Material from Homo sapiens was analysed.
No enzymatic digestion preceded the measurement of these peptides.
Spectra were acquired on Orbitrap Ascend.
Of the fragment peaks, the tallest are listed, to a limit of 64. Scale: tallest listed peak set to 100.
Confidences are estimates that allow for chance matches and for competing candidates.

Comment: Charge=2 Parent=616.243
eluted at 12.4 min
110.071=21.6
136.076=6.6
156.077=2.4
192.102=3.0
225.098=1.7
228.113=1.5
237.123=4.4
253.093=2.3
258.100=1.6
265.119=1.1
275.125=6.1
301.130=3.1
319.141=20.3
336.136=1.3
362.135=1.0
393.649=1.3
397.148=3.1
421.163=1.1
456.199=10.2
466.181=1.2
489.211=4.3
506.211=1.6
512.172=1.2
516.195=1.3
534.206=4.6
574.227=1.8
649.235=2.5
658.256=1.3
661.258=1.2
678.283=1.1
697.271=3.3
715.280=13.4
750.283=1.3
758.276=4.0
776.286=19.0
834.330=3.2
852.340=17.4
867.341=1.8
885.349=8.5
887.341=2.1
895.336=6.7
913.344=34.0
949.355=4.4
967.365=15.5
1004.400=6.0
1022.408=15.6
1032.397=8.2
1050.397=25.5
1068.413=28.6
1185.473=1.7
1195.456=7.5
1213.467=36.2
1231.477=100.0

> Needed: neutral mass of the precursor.
The calculation (m/z − 1.00728) × 2 returns 1230.471 Da.

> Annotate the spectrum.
{"319.14": "y2", "456.20": "y3", "658.26": "y5", "715.28": "y6", "852.34": "y7", "967.37": "y8", "1068.41": "y9", "265.12": "b2", "574.23": "b5", "661.26": "b6", "776.29": "b7", "913.34": "b8", "1050.40": "b9", "301.13": "y2-H2O", "697.27": "y6-H2O", "834.33": "y7-H2O", "949.36": "y8-H2O", "362.14": "b3-H2O", "758.28": "b7-H2O", "895.34": "b8-H2O", "1032.40": "b9-H2O", "237.12": "a2", "885.35": "a8", "1022.41": "a9", "1231.48": "p", "225.10": "int DH-CO", "253.09": "int DH", "275.13": "int HH", "397.15": "int DHGS", "110.07": "immonium H", "136.08": "immonium Y"}

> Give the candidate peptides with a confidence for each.
YTDHGSDHHY
Confidence: 0.99

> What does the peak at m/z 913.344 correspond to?
The ion b8 gives the peak at m/z 913.344; it corresponds to the first 8 residues (YTDHGSDH), charge 1+.

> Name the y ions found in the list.
y2, y3, y5, y6, y7, y8 and y9.